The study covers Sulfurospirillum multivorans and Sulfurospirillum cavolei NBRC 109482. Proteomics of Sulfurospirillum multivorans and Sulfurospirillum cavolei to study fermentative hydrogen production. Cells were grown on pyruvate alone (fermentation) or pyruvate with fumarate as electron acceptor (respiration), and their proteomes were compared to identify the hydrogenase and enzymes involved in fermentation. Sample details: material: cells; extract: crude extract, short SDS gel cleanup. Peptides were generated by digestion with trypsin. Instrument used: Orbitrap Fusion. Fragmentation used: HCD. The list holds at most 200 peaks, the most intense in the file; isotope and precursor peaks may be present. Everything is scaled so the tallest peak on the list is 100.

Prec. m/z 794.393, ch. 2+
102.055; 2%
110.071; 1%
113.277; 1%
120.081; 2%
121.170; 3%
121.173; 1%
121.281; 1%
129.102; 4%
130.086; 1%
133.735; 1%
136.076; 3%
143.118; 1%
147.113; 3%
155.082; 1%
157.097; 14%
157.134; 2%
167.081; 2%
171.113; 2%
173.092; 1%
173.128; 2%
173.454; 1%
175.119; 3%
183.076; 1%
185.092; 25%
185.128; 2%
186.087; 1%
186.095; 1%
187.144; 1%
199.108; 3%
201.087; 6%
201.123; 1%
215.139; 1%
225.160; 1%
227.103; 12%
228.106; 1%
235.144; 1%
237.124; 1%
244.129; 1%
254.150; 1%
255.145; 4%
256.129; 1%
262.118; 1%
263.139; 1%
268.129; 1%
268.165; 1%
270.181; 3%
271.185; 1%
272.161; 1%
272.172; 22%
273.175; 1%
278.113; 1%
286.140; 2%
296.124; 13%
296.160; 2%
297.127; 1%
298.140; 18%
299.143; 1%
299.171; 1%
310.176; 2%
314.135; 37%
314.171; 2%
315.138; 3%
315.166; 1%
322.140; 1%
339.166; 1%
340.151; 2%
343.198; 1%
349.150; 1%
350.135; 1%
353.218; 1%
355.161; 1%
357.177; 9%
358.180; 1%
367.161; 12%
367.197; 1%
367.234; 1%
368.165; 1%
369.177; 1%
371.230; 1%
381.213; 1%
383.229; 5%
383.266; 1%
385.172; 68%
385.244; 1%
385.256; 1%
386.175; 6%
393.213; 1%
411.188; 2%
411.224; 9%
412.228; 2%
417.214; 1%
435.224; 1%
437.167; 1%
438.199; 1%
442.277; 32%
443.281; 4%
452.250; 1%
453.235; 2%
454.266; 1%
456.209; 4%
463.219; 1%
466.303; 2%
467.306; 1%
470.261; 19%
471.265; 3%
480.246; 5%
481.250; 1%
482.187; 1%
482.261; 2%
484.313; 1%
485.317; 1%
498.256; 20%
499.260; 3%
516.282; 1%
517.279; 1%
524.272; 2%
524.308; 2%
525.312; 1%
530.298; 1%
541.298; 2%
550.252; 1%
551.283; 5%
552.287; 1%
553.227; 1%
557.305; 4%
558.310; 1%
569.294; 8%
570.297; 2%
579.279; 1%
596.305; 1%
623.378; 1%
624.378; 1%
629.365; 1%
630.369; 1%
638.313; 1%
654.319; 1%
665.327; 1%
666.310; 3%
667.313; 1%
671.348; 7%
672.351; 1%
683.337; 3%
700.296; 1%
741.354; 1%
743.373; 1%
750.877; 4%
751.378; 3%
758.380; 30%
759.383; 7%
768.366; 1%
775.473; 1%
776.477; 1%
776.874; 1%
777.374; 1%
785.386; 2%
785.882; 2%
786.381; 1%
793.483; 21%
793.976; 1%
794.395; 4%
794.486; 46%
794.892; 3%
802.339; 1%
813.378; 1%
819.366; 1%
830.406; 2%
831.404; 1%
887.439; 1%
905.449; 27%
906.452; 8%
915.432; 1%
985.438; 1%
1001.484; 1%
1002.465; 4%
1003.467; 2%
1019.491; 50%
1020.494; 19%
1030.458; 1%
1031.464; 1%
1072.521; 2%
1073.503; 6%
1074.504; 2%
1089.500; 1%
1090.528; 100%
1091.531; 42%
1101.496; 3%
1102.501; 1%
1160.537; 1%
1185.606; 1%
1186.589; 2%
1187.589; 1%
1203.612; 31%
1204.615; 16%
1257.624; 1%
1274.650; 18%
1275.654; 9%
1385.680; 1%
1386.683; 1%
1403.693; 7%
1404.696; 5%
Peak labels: imm E (102.055) | imm F (120.081) | GL-CO internal (143.118) | a2 (157.097) | AI-CO internal (157.134) | b2-H2O (167.081) | GL internal (171.113) | EA-CO internal (173.092) | y1 (175.119) | EA-H2O internal (183.076) | b2 (185.092) | AI internal (185.128) | AN internal (186.087) | b2 isotope (186.095) | PE-CO internal (199.108) | EA internal (201.087) | PE internal (227.103) | PE internal isotope (228.106) | y2-NH3 (255.145) | NF internal (262.118) | GLP internal (268.165) | y2 (272.172) | y2 isotope (273.175) | a3 (286.140) | b3-H2O (296.124) | EAI-H2O internal (296.160) | b3-H2O isotope (297.127) | PEA internal (298.140) | PEA internal isotope (299.143) | IAN internal (299.171) | b3 (314.135) | EAI internal (314.171) | b3 isotope (315.138) | NFS internal (349.150) | a4 (357.177) | a4 isotope (358.180) | b4-H2O (367.161) | b4-H2O isotope (368.165) | b4 (385.172) | y3 (385.256) | b4 isotope (386.175) | PEAI internal (411.224) | PEAI internal isotope (412.228) | y4 (442.277) | y4 isotope (443.281) | a5 (470.261) | a5 isotope (471.265) | b5-H2O (480.246) | b5-H2O isotope (481.250) | PEAIA internal (482.261) | b5 (498.256) | b5 isotope (499.260) | a6 (541.298) | b6-H2O (551.283) | b6-H2O isotope (552.287) | y5 (557.305) | y5 isotope (558.310) | b6 (569.294) | b6 isotope (570.297) | PEAIAN internal (596.305) | y6-NH3 (654.319) | b7-H2O (665.327) | b7-NH3 (666.310) | b7-NH3 isotope (667.313) | y6 (671.348) | y6 isotope (672.351) | b7 (683.337) | y7-NH3 (741.354) | y14^2 (750.877) | y14^2 isotope (751.378) | y7 (758.380) | y7 isotope (759.383) | prec-H2O^2 (785.386) | prec-NH3^2 (785.882) | prec-NH3^2 isotope (786.381) | prec^2 (794.395) | prec^2 isotope (794.892) | b8-NH3 (813.378) | b8 (830.406) | b8 isotope (831.404) | y8-H2O (887.439) | y8 (905.449) | y8 isotope (906.452) | y9-H2O (1001.484) | y9-NH3 (1002.465) | y9-NH3 isotope (1003.467) | y9 (1019.491) | y9 isotope (1020.494) | y10-H2O (1072.521) | y10-NH3 (1073.503) | y10-NH3 isotope (1074.504) | y10 (1090.528) | y10 isotope (1091.531) | y11-H2O (1185.606) | y11-NH3 (1186.589) | y11-NH3 isotope (1187.589) | y11 (1203.612) | y11 isotope (1204.615) | y12-NH3 (1257.624) | y12 (1274.650) | y12 isotope (1275.654) | y13-H2O (1385.680) | y13-H2O isotope (1386.683) | y13 (1403.693) | y13 isotope (1404.696)
Top candidate: SPEAIANFSNDGLPR, probability 0.99
Mods: none
Monoisotopic mass: 1586.7689 Da
Intensity explained: 83%
Bonds covered: 14 of 14
From protein: RND efflux system, outer membrane lipoprotein, CmeC (SMUL_1361, A0AA86AN05)
Species: Sulfurospirillum multivorans